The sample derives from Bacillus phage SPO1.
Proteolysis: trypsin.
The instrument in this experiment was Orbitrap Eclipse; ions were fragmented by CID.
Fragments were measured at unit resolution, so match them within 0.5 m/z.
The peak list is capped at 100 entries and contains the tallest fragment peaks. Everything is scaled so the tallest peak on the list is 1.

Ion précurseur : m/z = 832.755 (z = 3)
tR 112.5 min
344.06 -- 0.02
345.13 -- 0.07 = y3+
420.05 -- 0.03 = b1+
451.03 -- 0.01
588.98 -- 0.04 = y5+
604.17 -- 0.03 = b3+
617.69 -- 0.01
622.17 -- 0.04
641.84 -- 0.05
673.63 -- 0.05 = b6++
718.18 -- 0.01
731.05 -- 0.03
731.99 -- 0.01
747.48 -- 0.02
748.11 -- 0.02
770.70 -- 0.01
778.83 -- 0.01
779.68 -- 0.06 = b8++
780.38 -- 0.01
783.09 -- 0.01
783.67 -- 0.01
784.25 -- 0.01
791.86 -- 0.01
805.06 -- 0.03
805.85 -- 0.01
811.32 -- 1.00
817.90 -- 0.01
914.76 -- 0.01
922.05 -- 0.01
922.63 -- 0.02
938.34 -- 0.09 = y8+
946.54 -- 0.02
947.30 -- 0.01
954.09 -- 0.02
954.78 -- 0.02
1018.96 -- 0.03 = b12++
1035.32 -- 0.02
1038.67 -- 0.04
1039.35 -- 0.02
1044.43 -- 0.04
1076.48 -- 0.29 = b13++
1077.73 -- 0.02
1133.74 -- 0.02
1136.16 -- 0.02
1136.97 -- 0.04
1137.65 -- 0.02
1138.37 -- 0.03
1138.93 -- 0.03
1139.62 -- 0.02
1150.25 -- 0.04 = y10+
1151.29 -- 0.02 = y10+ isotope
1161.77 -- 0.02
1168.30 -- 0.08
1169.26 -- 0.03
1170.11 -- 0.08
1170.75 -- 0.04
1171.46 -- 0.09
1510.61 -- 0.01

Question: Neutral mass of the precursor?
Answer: Evaluating 3 × (m/z − 1.00728) gives 2495.243 Da.

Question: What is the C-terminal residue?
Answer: Arginine, i.e. R.

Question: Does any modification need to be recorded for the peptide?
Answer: Yes - a TMTpro tag on the N-terminus, oxidation on M5 and a TMTpro tag on K6.

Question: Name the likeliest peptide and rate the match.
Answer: [TMTpro]-DAIYM[Oxidation]K[TMTpro]PDFSDEDGIR (high)